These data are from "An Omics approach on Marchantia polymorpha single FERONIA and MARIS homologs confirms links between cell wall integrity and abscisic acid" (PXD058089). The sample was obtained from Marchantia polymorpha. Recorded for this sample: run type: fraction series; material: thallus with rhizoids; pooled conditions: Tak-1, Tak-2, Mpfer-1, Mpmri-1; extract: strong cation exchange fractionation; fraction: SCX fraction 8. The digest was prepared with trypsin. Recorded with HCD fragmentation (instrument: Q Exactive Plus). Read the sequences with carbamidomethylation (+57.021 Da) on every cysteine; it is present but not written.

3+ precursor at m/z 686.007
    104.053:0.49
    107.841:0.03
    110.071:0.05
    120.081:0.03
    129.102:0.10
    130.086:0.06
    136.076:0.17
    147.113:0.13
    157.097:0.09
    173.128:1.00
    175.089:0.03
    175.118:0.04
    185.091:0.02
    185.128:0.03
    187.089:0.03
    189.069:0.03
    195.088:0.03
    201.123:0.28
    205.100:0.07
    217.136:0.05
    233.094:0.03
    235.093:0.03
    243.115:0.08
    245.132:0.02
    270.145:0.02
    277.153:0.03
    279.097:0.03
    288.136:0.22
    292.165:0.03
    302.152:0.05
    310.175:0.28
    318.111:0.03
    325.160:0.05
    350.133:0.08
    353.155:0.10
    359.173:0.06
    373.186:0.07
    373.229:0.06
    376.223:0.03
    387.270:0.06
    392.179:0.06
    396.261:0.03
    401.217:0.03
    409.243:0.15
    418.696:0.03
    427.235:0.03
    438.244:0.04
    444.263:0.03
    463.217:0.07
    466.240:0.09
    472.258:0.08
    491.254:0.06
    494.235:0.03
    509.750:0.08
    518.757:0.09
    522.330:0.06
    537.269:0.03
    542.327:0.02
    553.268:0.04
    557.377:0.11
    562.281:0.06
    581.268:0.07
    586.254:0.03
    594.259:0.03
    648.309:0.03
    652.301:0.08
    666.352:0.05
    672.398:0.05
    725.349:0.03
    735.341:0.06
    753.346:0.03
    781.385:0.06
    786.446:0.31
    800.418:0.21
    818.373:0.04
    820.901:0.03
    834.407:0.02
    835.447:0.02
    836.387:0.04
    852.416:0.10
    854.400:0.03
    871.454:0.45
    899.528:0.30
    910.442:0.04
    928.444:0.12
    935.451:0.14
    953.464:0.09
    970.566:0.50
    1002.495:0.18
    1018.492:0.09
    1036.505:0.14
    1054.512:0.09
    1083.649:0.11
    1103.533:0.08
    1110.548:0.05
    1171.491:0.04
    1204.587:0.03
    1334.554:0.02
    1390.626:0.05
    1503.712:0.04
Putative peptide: SLSAGHLDATTMADYLVYK, 0.99
Modifications: none
Formula: C91H142N22O30S
Explained intensity: 57%
Bonds covered: 14 of 18
Protein: argininosuccinate lyase (AXG93_1923s1120, A0A176VFI1)
Taxon: Marchantia polymorpha
Observed mass: 2054.999 Da
Residues whose order the peaks leave open: S1-L2, S3-G5, D14-Y15
Peaks accounted for:
y1: 147.113
y2: 310.175
y3: 409.243
y4: 522.330
y6: 800.418
y7: 871.454
y8: 1002.495
y9: 1103.533
y10: 1204.587
y14^2: 820.901
y17^2: 928.444
b2: 201.123
b6: 553.268
b7: 666.352
b8: 781.385
b9: 852.416
b10: 953.464
b11: 1054.512
y1-H2O: 129.102
y1-NH3: 130.086
y2-H2O: 292.165
b3-H2O: 270.145
b9-H2O: 834.407
b10-H2O: 935.451
b11-H2O: 1036.505
b11-H2O^2: 518.757
a2: 173.128
internal-GH: 195.088
internal-TM-CO: 205.100
internal-TM: 233.094
internal-YL: 277.153
internal-DY: 279.097
internal-MAD: 318.111
internal-ADY: 350.133
internal-SAGH: 353.155
internal-YLV: 376.223
internal-DYL: 392.179
internal-ADYL: 463.217
M immonium: 104.053
H immonium: 110.071
Y immonium: 136.076
Likely co-fragmented peptide: VGMIAINDGIVLR/2 at m/z 685.90, with b2 157.097, y1 175.118, b3 288.136, y3 387.270, b5 472.258, y5 557.377, y6 672.398, y7 786.446, y8 899.528, y9 970.566, y10 1083.649